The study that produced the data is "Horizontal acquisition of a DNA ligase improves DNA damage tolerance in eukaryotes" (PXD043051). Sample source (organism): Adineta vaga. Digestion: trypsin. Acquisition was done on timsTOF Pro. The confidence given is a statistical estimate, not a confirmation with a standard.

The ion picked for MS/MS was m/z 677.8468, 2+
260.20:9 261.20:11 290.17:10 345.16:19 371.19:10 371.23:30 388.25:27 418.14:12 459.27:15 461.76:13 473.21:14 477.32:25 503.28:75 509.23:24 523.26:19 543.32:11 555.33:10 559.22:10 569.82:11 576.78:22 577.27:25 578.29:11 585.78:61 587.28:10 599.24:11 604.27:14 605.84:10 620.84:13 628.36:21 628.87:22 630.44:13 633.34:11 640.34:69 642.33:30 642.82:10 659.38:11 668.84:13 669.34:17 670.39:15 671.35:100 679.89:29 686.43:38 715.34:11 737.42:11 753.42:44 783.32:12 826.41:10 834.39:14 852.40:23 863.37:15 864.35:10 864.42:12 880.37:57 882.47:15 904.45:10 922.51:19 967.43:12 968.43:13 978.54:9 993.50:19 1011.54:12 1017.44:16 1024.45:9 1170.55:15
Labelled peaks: {"y2": 260.20, "y3": 388.25, "y4": 503.28, "y5": 640.34, "y6": 753.42, "y7": 882.47, "y9": 1170.55, "y9++": 585.78, "y10++": 642.33, "b3": 345.16, "b4": 473.21, "b6": 715.34, "b7": 852.40, "b8": 967.43, "y3-NH3": 371.23, "y8-NH3": 993.50, "y9-H2O++": 576.78, "y9-NH3++": 577.27, "b7-H2O": 834.39, "prec-H2O++": 668.84, "prec-NH3++": 669.34, "int(QEL)": 371.19, "int(C(+57.02)QE)": 418.14, "b8 13C": 968.43}
Best match: ALC(+57.02)QELHN(+0.98)QLK - 98%
Chemical formula: C57H95N17O19S
Monoisotopic mass: 1353.6711 Da
Precursor mass error: +5.9 ppm
Observed mass: 1353.679 Da
Stretches of unproven order: L10-K11